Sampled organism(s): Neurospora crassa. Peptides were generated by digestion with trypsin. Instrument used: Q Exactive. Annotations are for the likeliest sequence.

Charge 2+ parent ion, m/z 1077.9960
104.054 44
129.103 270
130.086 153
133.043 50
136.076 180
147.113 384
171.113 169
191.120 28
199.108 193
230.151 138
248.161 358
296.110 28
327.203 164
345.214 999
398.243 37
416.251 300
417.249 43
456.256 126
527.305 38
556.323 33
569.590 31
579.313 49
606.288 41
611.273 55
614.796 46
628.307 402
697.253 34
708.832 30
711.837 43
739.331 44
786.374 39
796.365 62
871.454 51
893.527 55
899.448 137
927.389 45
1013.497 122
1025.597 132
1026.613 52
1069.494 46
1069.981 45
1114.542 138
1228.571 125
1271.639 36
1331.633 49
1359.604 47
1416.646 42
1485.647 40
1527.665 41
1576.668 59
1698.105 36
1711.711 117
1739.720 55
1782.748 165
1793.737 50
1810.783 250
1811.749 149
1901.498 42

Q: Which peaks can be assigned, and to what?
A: 147.113 [y1 +K], 248.161 [y2 +T], 345.214 [y3 +P], 416.251 [y4 +A], 579.313 [y5 +Y], 739.331 [y6 +C(cam)], 796.365 [y7 +G], 927.389 [y8 +M], 1527.665 [y15], 456.256 [b4], 628.307 [b6 +GD], 786.374 [b8 +TG], 899.448 [b9 +L], 1013.497 [b10 +N], 1114.542 [b11 +T], 1228.571 [b13 +GG], 614.796 [b13++], 1416.646 [b15 +MG], 708.832 [b15++], 1576.668 [b16 +C(cam)], 1739.720 [b17 +Y], 1810.783 [b18 +A], 129.103 [y1-H2O], 130.086 [y1-NH3], 230.151 [y2-H2O], 327.203 [y3-H2O], 398.243 [y4-H2O], 1811.749 [y18-NH3], 611.273 [b6-NH3], 606.288 [b13-NH3++], 1793.737 [b18-NH3], 1069.494 [parent-NH3++], 171.113 [int IG], 199.108 [int PT], 104.054 [immonium M], 133.043 [immonium C(cam)], 136.076 [immonium Y]

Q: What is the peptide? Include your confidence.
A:
#1 RIGEGDTGLNTGGMGC(cam)YAPTK (confidence 0.99)

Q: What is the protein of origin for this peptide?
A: Phosphoribosylformylglycinamidine cyclo-ligase (NCU00177, Q7RXB0), residues 221 to 241.

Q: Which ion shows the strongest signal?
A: m/z: 345.214 | Ion: y3 | Description: the last 3 residues (PTK), charge 1+